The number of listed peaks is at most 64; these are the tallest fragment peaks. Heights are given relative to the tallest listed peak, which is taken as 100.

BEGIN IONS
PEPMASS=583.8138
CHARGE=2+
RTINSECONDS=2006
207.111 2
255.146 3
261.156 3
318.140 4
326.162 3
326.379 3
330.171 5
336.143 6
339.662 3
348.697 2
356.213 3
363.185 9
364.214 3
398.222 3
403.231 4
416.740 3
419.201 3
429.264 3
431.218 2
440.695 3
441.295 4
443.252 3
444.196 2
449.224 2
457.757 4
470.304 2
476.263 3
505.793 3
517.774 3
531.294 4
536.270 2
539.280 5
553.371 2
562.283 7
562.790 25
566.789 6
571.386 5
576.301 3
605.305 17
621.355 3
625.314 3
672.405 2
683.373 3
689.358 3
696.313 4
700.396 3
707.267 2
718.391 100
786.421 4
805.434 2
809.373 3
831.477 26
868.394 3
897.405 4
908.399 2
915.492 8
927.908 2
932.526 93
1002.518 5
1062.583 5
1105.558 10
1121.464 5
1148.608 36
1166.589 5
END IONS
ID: SFTLLELSEK
Certainty: 99%
Molecular formula: C53H87N11O18; Monoisotopic mass: 1165.6231 Da; Share of listed intensity explained: 57%; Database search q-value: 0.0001; Protein's organism: Periconia digitata; Neutral mass: 1165.613 Da; Order not fixed by the main ion series: S1-F2, S8-K10
Fragment matches: a2 207.111, b3-H2O 318.140, internal-LLE 356.213, y3 363.185, b4-H2O 431.218, y8-H2O++ 457.757, y4 476.263, y9-H2O++ 531.294, y5 605.305, y6-H2O 700.396, y6 718.391, b7-H2O 786.421, y7 831.477, y8-NH3 915.492, y8 932.526, b9-H2O 1002.518, y9-NH3 1062.583

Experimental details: Material from Periconia digitata was analysed. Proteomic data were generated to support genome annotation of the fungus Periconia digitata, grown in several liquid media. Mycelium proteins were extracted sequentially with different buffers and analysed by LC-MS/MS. Experimental condition: strain: Y3 (CNCM I-4278); material: mycelium. Enzyme used for proteolysis: trypsin. MS instrument: timsTOF Pro.